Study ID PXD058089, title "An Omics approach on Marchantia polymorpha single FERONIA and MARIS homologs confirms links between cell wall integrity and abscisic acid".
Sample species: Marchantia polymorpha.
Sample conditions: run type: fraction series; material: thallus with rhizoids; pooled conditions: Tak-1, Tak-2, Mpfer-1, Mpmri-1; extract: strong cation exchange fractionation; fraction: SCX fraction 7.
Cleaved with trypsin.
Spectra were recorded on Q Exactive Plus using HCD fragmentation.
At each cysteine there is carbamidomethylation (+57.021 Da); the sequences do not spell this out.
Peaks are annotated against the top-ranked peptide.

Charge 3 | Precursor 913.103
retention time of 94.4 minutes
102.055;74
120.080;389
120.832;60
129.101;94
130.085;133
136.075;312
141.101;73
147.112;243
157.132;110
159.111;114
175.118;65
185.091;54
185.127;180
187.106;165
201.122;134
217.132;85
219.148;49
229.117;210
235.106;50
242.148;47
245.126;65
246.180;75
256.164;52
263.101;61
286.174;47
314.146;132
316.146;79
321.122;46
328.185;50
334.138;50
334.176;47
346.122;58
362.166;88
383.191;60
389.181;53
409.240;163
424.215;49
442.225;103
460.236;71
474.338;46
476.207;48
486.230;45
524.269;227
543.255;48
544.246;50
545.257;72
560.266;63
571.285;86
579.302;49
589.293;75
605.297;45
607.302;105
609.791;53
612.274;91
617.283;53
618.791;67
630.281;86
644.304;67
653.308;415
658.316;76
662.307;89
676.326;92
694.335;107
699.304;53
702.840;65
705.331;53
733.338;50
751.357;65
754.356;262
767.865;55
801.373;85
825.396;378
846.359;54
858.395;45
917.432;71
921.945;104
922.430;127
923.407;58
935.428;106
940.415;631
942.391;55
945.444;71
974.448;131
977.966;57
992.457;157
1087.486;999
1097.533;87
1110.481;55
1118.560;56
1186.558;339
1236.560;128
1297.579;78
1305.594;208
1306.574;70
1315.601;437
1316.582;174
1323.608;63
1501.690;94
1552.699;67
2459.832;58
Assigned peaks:
- 147.112: y1 +K
- 246.180: y2 +V
- 409.240: y3 +Y
- 524.269: y4 +D
- 653.308: y5 +E
- 754.356: y6 +T
- 825.396: y7 +A
- 940.415: y8 +D
- 1087.486: y9 +F
- 544.246: y9^2
- 1186.558: y10 +V
- 1315.601: y11 +E
- 1501.690: y13 +SV
- 945.444: y17^2
- 185.127: b2 +IA
- 286.174: b3 +T
- 460.236: b5 +SS
- 607.302: b6 +F
- 694.335: b7 +S
- 751.357: b8 +G
- 935.428: b10 +PS
- 992.457: b11 +G
- 1323.608: b14 +PFS
- 129.101: y1-18
- 130.085: y1-17
- 1297.579: y11-18
- 442.225: b5-18
- 589.293: b6-18
- 676.326: b7-18
- 733.338: b8-18
- 917.432: b10-18
- 974.448: b11-18
- 1305.594: b14-18
- 157.132: a2
- 159.111: int. SV-28
- 185.091: int. PS
- 187.106: int. SV
- 201.122: int. VE-28
- 217.132: int. PF-28
- 229.117: int. VE
- 235.106: int. SF
- 245.126: int. PF
- 263.101: int. FD
- 316.146: int. SVE
- 328.185: int. VEV
- 334.138: int. FDA
- 334.176: int. FSV
- 346.122: int. TED
- 362.166: int. VFD
- 389.181: int. FSGP
- 486.230: int. PSGPF
- 560.266: int. PFSVE
- 102.055: E immonium
- 120.080: F immonium
- 136.075: Y immonium
Best candidate: IATSSFSGPSGPFSVEVFDATEDYVK (very high)
Modified residues: none; Molecular formula: C124H181N27O43; Calculated mass: 2736.2807 Da; Explained intensity: 74%; Backbone bonds with an ion: 22 of 25; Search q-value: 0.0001; Neutral mass: 2736.287 Da